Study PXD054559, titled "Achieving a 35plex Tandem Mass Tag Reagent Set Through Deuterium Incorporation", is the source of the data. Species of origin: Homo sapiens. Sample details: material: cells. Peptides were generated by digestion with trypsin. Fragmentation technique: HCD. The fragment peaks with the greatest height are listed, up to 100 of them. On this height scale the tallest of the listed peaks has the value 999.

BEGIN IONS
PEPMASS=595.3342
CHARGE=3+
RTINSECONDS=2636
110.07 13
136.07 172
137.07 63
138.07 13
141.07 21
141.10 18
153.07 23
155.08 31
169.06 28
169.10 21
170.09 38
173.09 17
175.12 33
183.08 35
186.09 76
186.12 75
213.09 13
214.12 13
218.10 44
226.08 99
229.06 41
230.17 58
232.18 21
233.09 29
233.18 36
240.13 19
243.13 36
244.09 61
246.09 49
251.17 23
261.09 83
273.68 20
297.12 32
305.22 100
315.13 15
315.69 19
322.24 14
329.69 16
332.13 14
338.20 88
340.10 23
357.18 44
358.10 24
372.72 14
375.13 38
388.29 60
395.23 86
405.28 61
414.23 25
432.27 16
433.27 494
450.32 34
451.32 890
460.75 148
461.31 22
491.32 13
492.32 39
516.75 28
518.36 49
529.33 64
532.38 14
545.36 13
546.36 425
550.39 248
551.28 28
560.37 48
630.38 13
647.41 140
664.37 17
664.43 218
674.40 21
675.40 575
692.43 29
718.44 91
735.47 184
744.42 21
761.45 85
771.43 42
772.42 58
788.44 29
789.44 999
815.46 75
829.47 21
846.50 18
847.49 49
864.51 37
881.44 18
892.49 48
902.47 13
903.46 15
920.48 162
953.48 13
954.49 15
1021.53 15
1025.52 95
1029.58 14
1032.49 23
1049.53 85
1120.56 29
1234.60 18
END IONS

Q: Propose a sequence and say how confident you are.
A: [TMTpro]-QLENMEANVK[TMTpro] (prob. 99%)

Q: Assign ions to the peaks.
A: 186.09 internal AN, 186.12 internal NV-CO, 214.12 internal NV, 218.10 internal NM-CO, 226.08 internal EN-H2O, 233.09 internal ME-CO, 243.13 internal LE, 244.09 internal EN, 246.09 internal NM, 261.09 internal ME, 297.12 internal EAN-H2O, 305.22 tag ion, 315.13 internal EAN, 332.13 internal MEA, 357.18 internal LEN, 375.13 internal ENM, 405.28 a1, 433.27 b1, 451.32 y1, 518.36 a2, 529.33 b2-NH3, 532.38 y2-H2O, 546.36 b2, 550.39 y2, 647.41 a3, 664.43 y3, 675.40 b3, 718.44 y4-NH3, 735.47 y4, 761.45 a4, 771.43 b4-H2O, 772.42 b4-NH3, 789.44 b4, 846.50 y5-H2O, 847.49 y5-NH3, 864.51 y5, 892.49 a5, 902.47 b5-H2O, 903.46 b5-NH3, 920.48 b5, 1021.53 a6, 1032.49 b6-NH3, 1049.53 b6, 1120.56 b7, 1234.60 b8

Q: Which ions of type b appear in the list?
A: b1, b2, b3, b4, b5, b6, b7 and b8.

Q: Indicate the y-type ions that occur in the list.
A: y1, y2, y3, y4 and y5.

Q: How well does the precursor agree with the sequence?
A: The computed m/z is 595.3338; the error is therefore +0.7 ppm.

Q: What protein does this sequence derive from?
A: Cyclin-T1 (CCNT1, O60563), residues 406 to 415.